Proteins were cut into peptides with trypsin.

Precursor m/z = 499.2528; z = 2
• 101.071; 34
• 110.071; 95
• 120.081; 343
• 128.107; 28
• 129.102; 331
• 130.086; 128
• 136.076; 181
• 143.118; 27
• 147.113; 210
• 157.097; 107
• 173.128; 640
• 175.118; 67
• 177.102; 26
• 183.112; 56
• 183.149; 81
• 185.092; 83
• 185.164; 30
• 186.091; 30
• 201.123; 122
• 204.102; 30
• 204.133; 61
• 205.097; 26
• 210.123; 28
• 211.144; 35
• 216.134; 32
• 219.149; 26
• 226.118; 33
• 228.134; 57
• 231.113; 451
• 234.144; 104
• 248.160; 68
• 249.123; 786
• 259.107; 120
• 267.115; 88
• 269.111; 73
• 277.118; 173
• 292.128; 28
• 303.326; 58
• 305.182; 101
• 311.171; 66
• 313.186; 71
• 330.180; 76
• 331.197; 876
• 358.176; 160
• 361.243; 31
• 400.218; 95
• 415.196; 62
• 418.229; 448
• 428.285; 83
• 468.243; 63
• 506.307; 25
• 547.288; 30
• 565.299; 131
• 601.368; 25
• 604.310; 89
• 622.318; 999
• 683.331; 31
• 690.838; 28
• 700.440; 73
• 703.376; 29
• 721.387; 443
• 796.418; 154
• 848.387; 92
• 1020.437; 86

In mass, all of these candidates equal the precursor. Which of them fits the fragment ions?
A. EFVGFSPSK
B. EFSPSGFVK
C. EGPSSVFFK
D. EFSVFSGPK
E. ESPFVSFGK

Final answer: A, EFVGFSPSK.

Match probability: 99%
Annotation:
| m/z | ion |
|---|---|
| 120.08 | immonium F |
| 129.10 | y1-H2O |
| 130.09 | y1-NH3 |
| 147.11 | y1 |
| 157.10 | internal-VG |
| 177.10 | internal-GF-CO |
| 185.09 | internal-SP |
| 205.10 | internal-GF |
| 216.13 | y2-H2O |
| 234.14 | y2 |
| 249.12 | a2 |
| 259.11 | b2-H2O |
| 277.12 | b2 |
| 292.13 | internal-GFS |
| 313.19 | y3-H2O |
| 331.20 | y3 |
| 358.18 | b3-H2O |
| 400.22 | y4-H2O |
| 415.20 | b4-H2O |
| 418.23 | y4 |
| 547.29 | y5-H2O |
| 565.30 | y5 |
| 604.31 | y6-H2O |
| 622.32 | y6 |
| 703.38 | y7-H2O |
| 721.39 | y7 |